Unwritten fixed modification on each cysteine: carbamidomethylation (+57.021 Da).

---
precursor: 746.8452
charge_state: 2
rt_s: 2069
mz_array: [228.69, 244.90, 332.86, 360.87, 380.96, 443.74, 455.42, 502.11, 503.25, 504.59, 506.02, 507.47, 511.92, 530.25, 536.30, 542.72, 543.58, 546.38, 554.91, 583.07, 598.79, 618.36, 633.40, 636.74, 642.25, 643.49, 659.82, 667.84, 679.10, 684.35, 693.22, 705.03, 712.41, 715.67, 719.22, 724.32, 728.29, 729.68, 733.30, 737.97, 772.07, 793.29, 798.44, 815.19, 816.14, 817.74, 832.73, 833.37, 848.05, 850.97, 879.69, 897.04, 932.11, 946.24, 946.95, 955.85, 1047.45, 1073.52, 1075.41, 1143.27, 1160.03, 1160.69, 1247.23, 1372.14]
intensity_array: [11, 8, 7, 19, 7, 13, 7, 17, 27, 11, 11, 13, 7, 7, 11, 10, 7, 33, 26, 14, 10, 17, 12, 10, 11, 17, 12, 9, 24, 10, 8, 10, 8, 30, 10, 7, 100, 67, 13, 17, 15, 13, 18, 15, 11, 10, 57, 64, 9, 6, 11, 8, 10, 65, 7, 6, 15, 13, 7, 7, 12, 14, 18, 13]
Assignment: MNDWLSENGLGEK, probability 0.99
Modified residues: none; Molecular formula: C63H97N17O23S; Theoretical neutral mass: 1491.6664 Da; Explained intensity: 21%; Backbone bonds with an ion: 5 of 12; Taxon: Trichococcus patagoniensis; Observed mass: 1491.676 Da; Residues whose order the peaks leave open: M1-D3, S6-N8, L10-K13
Marked peaks: y5 (503.25); y8 (833.37); y9 (946.24); b3 (360.87); b9 (1047.45); b4-NH3 (530.25); b5-H2O (642.25); b10-NH3 (1143.27); parent-H2O^2 (737.97)

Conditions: Sample species: Trichococcus patagoniensis. Conditions of this sample: strain: DSM 18806T; material: cells; treatment: growth at 0 °C; extract: French press lysate, in-gel tryptic digest; fraction: gel slice a. Digestion protease: trypsin. The fragmentation method was CID, and the measurements were made on LTQ Orbitrap. Fragment tolerance: 0.5 m/z.